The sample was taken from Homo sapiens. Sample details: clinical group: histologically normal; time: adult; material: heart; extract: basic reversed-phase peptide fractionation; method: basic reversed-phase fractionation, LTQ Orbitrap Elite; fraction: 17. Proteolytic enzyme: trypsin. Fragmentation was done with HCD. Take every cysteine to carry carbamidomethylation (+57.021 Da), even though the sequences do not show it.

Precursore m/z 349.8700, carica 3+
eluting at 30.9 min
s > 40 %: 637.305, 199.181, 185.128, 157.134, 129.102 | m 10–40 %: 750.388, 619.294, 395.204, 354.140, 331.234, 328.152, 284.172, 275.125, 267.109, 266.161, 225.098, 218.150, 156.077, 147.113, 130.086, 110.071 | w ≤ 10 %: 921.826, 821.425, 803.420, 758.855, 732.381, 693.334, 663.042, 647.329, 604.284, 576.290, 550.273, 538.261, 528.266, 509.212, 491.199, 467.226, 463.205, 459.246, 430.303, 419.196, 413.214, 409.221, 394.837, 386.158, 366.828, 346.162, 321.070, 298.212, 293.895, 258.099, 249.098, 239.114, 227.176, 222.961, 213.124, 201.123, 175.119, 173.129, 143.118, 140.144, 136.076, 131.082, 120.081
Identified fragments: 147.113 y1 +K | 284.172 y2 +H | 413.214 y3 +E | 550.273 y4 +H | 637.305 y5 +S | 750.388 y6 +L | 821.425 y7 +A | 227.176 b2 +LL | 298.212 b3 +A | 129.102 y1-H2O | 130.086 y1-NH3 | 266.161 y2-H2O | 395.204 y3-H2O | 619.294 y5-H2O | 732.381 y6-H2O | 803.420 y7-H2O | 459.246 y8-NH3^2 | 199.181 a2 | 354.140 SHE internal | 409.221 ALSH internal | 467.226 LSHE internal | 491.199 SHEH internal | 110.071 H immonium
Best match: LLALSHEHK (near certain, 99%)
Mods: none; Formula: C47H78N14O13; Calculated monoisotopic mass: 1046.5873 Da; Matched intensity: 49%; Bonds covered: 7 of 8; Organism: Homo sapiens; Measured neutral mass: 1046.588 Da; Residues the ladder does not order: none